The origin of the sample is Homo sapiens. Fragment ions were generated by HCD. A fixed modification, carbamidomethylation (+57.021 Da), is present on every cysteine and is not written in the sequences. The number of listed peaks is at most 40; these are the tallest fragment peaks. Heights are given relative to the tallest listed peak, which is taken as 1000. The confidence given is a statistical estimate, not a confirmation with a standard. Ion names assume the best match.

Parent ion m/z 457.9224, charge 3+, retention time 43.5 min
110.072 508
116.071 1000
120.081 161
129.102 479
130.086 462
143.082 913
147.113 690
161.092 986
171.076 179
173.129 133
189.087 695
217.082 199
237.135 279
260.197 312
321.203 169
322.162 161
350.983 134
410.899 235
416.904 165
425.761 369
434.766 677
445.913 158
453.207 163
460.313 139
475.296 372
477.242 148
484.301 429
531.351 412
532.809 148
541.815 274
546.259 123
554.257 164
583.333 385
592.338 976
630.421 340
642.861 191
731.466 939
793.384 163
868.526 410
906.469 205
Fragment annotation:
| m/z | ion |
|---|---|
| 147.113 | y1+ +K |
| 260.197 | y2+ +L |
| 460.313 | y4+ +SL |
| 531.351 | y5+ +A |
| 630.421 | y6+ +V |
| 731.466 | y7+ +T |
| 868.526 | y8+ +H |
| 434.766 | y8++ |
| 484.301 | y9++ +V |
| 541.815 | y10++ +D |
| 592.338 | y11++ +T |
| 642.861 | y12++ +T |
| 189.087 | b2+ +ST |
| 129.102 | y1-H2O+ |
| 130.086 | y1-NH3+ |
| 425.761 | y8-H2O++ |
| 475.296 | y9-H2O++ |
| 532.809 | y10-H2O++ |
| 583.333 | y11-H2O++ |
| 171.076 | b2-H2O+ |
| 161.092 | a2+ |
| 217.082 | TD internal |
| 237.135 | VH internal |
| 453.207 | TDVH internal |
| 110.072 | imm. H |
Likeliest peptide: STTDVHTVASLLK
Confidence in the match: firm, 99%
Modifications: none; Elemental formula: C59H102N16O21; Mass error: +3.5 ppm; Explained intensity: 73%; Bond coverage: 11 of 12; Taxon: Homo sapiens